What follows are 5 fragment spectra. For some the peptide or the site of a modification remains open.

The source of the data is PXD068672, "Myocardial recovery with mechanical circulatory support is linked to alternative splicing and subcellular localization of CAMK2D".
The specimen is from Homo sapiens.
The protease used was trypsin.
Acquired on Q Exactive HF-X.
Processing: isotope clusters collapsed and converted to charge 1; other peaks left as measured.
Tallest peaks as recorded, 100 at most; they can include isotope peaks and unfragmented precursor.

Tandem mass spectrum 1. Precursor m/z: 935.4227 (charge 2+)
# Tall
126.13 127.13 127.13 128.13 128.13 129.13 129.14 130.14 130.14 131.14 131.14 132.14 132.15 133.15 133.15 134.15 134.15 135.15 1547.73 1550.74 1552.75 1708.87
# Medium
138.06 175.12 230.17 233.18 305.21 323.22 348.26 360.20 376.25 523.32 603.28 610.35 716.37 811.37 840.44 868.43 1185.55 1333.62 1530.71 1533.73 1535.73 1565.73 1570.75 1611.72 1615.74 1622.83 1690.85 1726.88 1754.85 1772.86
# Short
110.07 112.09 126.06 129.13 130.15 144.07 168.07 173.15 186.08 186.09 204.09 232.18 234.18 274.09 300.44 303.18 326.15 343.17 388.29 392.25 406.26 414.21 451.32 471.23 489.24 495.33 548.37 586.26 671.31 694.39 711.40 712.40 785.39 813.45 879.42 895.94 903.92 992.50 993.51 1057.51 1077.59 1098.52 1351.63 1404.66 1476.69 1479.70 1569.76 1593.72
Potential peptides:
  [+304.2071]-AFST[+79.9663]Q[+0.9840]M[+15.9949]SINEGQR: 0.80
  [+304.2071]-AFSTQM[+15.9949]S[+79.9663]INEGQR isolated at M+1: 0.05
Peak annotations, assuming the first: 130.14 (reporter), 133.15 (reporter), 134.15 (reporter), 128.13 (reporter), 133.15 (reporter), 129.13 (reporter), 126.13 (reporter), 130.14 (reporter), 135.15 (reporter), 128.13 (reporter), 131.14 (reporter), 127.13 (reporter), 131.14 (reporter), 134.15 (reporter), 132.14 (reporter), 132.15 (reporter), 127.13 (reporter), 129.14 (reporter), 376.25 (b1), 360.20 (y3), 175.12 (y1), 716.37 (y6), 348.26 (a1), 523.32 (b2), 305.21 (cleaved tag), 603.28 (y5), 610.35 (b3), 495.33 (a2), 785.39 (y7-H2O), 489.24 (y4), 586.26 (y5-NH3), 112.09 (imm(R-NH3)), 343.17 (y3-NH3), 471.23 (y4-H2O), 129.13 (reporter), 130.15 (reporter), 303.18 (y2)

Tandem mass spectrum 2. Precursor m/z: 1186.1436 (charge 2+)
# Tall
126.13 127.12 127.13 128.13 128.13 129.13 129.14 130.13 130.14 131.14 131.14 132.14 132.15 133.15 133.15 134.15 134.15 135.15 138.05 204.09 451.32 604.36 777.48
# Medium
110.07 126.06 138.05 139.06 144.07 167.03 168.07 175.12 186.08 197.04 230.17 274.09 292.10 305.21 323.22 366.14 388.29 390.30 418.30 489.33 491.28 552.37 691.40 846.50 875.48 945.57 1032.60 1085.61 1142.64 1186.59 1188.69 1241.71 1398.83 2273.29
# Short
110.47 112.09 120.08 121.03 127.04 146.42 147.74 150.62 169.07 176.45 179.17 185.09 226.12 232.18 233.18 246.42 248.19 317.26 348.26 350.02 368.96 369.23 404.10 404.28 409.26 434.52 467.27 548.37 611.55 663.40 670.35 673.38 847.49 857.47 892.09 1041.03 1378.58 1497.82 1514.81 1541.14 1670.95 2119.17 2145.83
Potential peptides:
  [+304.2071]-LADSPSPLGVSVS[+79.9663]PQTK[+304.2071]: 0.98
Formula: C89[13C]14H174N21[15N]4O35P
Precursor mass error: +1.4 ppm
Bonds covered: 11 of 16
Order not shown by the fragments: P5-S6, P7-L8, S11-S13, P14-Q15
Peak annotations: 127.13 (reporter), 126.13 (reporter), 133.15 (reporter), 128.13 (reporter), 129.13 (reporter), 131.14 (reporter), 127.12 (reporter), 132.15 (reporter), 132.14 (reporter), 128.13 (reporter), 131.14 (reporter), 135.15 (reporter), 130.14 (reporter), 133.15 (reporter), 134.15 (reporter), 129.14 (reporter), 134.15 (reporter), 130.13 (reporter), 777.48 (y4), 451.32 (y1), 604.36 (b3), 305.21 (cleaved tag), 875.48 (b6), 418.30 (b1), 1241.71 (b10), 691.40 (b4), 552.37 (y2), 1032.60 (y7-H3PO4), 1398.83 (y11-H3PO4), 489.33 (b2), 1142.64 (b9), 390.30 (a1), 1085.61 (b8), 945.57 (y6-H3PO4), 1188.69 (y9-H3PO4), 846.50 (y5-H3PO4), 857.47 (b6-H2O), 673.38 (b4-H2O), 663.40 (y3-NH3), 847.49 (a6), 185.09 (int. SP), 226.12 (int. PQ)

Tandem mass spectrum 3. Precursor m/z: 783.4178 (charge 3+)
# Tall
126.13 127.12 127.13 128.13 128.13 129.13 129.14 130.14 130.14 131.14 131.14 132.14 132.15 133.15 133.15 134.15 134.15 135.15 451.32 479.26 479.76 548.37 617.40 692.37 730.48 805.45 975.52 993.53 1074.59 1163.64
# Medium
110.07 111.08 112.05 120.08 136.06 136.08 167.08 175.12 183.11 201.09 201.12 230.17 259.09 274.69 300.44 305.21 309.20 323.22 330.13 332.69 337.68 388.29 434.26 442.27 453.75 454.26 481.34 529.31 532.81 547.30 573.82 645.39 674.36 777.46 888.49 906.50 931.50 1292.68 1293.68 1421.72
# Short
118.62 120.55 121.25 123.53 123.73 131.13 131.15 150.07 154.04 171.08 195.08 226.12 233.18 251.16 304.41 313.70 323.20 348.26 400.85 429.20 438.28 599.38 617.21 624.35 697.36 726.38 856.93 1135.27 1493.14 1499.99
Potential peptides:
  [+304.2071]-HSYLTSVAEEVLS[+79.9663]PK[+304.2071]: 0.99
Formula: C90[13C]14H169N20[15N]4O34P
Precursor mass error: -0.3 ppm
Bonds covered: 11 of 14
Order not shown by the fragments: V7-A8, V11-S13
Peak annotations: 548.37 (y2), 975.52 (b6-H2O), 805.45 (b4), 127.13 (reporter), 692.37 (b3), 1074.59 (b7-H2O), 129.13 (reporter), 132.14 (reporter), 126.13 (reporter), 135.15 (reporter), 133.15 (reporter), 131.14 (reporter), 131.14 (reporter), 128.13 (reporter), 730.48 (y4-H3PO4), 127.12 (reporter), 134.15 (reporter), 451.32 (y1), 133.15 (reporter), 130.14 (reporter), 132.15 (reporter), 134.15 (reporter), 128.13 (reporter), 993.53 (b6), 129.14 (reporter), 1163.64 (b8), 130.14 (reporter), 617.40 (y3-H3PO4), 1292.68 (b9), 888.49 (b5-H2O), 110.07 (imm(H)), 305.21 (cleaved tag), 777.46 (a4), 442.27 (b1), 136.08 (imm(Y)), 1421.72 (b10), 259.09 (int. EE), 529.31 (b2), 337.68 (b3-H2O++), 330.13 (int. AEE), 201.09 (int. AE), 453.75 (b5++), 906.50 (b5), 274.69 (y2++), 674.36 (b3-H2O), 1293.68 (b9 13C), 309.20 (y3-H3PO4++), 111.08 (imm(H) 13C), 697.36 (y3-H2O), 131.15 (reporter), 429.20 (int. VAEE)

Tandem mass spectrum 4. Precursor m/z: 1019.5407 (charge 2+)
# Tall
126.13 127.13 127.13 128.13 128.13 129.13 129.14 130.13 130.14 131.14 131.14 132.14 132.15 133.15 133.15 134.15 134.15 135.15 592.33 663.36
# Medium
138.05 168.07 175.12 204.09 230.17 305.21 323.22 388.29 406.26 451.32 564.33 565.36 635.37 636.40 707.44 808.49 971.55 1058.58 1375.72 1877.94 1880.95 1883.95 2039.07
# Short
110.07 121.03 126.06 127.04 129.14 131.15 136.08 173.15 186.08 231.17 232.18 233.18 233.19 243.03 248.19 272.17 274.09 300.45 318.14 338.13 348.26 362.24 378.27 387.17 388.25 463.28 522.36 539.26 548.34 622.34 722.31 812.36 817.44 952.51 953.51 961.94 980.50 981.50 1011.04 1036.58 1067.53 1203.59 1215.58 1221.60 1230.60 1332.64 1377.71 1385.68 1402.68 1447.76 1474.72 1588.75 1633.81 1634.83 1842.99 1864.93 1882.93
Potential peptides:
  [+304.2071]-TGQ[+0.9840]APGYSYTAANK[+304.2071]: 0.99
Formula: C78[13C]14H142N18[15N]4O29
Precursor mass error: +0.2 ppm
Bonds covered: 12 of 13
Order not shown by the fragments: P5-G6
Peak annotations: 127.13 (reporter), 126.13 (reporter), 130.13 (reporter), 128.13 (reporter), 129.13 (reporter), 131.14 (reporter), 129.14 (reporter), 133.15 (reporter), 133.15 (reporter), 132.15 (reporter), 134.15 (reporter), 130.14 (reporter), 134.15 (reporter), 592.33 (b3), 128.13 (reporter), 135.15 (reporter), 131.14 (reporter), 663.36 (b4), 132.14 (reporter), 127.13 (reporter), 1375.72 (y10), 451.32 (y1), 305.21 (cleaved tag), 636.40 (y3), 406.26 (b1), 565.36 (y2), 707.44 (y4), 808.49 (y5), 1058.58 (y7), 635.37 (a4), 564.33 (a3), 971.55 (y6), 1067.53 (b8), 817.44 (b6), 1402.68 (b11), 1230.60 (b9), 463.28 (b2), 378.27 (a1), 980.50 (b7), 952.51 (a7), 318.14 (int. PGY), 136.08 (imm(Y)), 129.14 (reporter), 131.15 (reporter), 548.34 (y2-NH3)

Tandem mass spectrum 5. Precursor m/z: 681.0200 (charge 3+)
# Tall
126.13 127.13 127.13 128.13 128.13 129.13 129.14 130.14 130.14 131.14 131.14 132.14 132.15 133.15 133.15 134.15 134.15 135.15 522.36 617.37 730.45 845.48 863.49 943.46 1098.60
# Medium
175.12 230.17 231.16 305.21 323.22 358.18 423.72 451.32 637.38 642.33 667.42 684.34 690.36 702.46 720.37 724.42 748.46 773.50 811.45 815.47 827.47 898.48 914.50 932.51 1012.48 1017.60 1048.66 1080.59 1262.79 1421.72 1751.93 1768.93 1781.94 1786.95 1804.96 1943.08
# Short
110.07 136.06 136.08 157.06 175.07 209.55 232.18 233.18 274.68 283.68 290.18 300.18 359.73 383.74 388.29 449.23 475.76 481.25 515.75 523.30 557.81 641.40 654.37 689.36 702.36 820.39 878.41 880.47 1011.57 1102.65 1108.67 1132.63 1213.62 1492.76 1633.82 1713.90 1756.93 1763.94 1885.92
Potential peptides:
  [+304.2071]-RSSLN[+0.9840]S[+79.9663]ISSSDAK[+304.2071]: 0.90
Formula: C69[13C]14H144N19[15N]4O33P
Precursor mass error: -0.2 ppm
Bonds covered: 11 of 12
Order not shown by the fragments: S3-L4
Peak annotations: 845.48 (b5-H2O), 126.13 (reporter), 131.14 (reporter), 133.15 (reporter), 129.13 (reporter), 127.13 (reporter), 134.15 (reporter), 129.14 (reporter), 131.14 (reporter), 132.14 (reporter), 135.15 (reporter), 128.13 (reporter), 128.13 (reporter), 127.13 (reporter), 130.14 (reporter), 133.15 (reporter), 617.37 (b3-H2O), 132.15 (reporter), 134.15 (reporter), 130.14 (reporter), 522.36 (y2), 863.49 (b5), 730.45 (b4-H2O), 451.32 (y1), 898.48 (y6), 748.46 (b4), 1421.72 (b11-H3PO4), 811.45 (y5), 724.42 (y4), 637.38 (y3), 932.51 (b6-H3PO4), 305.21 (cleaved tag), 1012.48 (b6-H2O), 1080.59 (y8-H3PO4), 231.16 (b1++), 1011.57 (y7), 1132.63 (b8-H3PO4), 1492.76 (b12-H3PO4), 523.30 (b7-H3PO4++), 175.07 (int. SS), 515.75 (b6++), 157.06 (int. SS-H2O), 880.47 (y6-H2O), 274.68 (b2++)